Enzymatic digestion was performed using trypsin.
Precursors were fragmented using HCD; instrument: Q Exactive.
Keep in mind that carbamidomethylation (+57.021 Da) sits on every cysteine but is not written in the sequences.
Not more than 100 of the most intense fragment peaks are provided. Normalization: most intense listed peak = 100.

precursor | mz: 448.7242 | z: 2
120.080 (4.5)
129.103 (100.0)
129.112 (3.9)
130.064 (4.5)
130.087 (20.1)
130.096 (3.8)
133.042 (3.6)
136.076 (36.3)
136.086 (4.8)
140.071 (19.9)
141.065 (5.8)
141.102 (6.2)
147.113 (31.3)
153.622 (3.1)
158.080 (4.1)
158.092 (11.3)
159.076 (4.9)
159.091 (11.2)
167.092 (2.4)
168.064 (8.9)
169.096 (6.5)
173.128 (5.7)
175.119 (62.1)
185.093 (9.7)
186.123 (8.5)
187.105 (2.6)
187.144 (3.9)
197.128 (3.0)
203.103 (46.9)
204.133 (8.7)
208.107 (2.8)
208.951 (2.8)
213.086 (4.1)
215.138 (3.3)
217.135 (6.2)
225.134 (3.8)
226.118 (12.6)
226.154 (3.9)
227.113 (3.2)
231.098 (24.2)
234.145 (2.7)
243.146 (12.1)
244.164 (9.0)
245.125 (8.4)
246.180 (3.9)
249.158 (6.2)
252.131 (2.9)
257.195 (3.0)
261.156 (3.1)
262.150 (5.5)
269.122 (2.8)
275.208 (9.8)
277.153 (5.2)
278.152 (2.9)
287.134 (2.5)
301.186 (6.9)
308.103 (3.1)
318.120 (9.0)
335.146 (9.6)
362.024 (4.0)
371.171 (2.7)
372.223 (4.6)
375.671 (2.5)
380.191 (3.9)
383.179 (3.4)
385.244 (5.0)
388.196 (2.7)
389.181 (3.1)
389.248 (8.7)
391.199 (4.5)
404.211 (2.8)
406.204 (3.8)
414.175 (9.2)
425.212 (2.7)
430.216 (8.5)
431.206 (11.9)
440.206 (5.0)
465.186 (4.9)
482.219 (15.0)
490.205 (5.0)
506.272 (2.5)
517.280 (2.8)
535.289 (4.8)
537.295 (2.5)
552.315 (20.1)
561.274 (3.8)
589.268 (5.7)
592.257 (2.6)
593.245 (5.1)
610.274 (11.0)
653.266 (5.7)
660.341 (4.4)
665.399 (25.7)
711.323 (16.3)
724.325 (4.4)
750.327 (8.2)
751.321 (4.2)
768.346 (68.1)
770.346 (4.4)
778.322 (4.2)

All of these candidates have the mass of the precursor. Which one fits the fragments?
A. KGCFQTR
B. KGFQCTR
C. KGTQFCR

Answer C: KGTQFCR. The matched b and y ions number 4 for A, 4 for B and 7 for C.

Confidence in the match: 0.99
Identified fragments: 120.08 (imm. F), 129.11 (imm. R), 133.04 (imm. C(cam)), 158.09 (y1-NH3+), 169.10 (b2-NH3+), 175.12 (y1+), 186.12 (b2+), 269.12 (int(GTQ-H2O)), 287.13 (int(GTQ)), 318.12 (y2-NH3+), 335.15 (y2+), 375.67 (y6-H2O++), 440.21 (parent-NH3++), 465.19 (y3-NH3+), 482.22 (y3+), 593.25 (y4-NH3+), 610.27 (y4+), 711.32 (y5+), 750.33 (y6-H2O+), 751.32 (y6-NH3+), 768.35 (y6+)